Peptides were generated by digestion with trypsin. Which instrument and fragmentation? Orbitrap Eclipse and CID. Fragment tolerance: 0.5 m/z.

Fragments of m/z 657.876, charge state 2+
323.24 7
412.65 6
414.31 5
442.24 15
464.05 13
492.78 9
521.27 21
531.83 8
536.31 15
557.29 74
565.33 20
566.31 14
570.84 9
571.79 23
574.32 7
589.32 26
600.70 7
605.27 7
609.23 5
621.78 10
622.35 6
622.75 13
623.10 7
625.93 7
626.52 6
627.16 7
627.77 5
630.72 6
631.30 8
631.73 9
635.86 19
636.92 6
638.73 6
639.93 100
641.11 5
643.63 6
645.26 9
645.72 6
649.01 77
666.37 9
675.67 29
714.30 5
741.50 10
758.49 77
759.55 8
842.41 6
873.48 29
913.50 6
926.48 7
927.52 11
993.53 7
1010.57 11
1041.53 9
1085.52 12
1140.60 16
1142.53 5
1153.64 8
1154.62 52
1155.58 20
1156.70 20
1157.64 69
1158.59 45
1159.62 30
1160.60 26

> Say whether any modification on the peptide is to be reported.
Yes. Modification entry: a TMTpro tag on the N-terminus.

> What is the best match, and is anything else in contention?
(tmtpro)-HDLATAQVR
Estimated probability: 0.99
Alternative assignments: none in contention

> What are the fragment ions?
574.32 y5, 645.26 y6, 323.24 y6^2+, 758.49 y7, 873.48 y8, 442.24 b1, 557.29 b2, 741.50 b4, 842.41 b5, 913.50 b6, 1041.53 b7, 521.27 b7^2+, 1140.60 b8, 570.84 b8^2+, 414.31 a1, 649.01 parent-H2O^2+, 759.55 y7 13C

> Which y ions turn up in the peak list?
y5, y6, y7 and y8.

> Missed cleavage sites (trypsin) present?
No missed sites.

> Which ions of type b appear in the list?
b1, b2, b4, b5, b6, b7 and b8.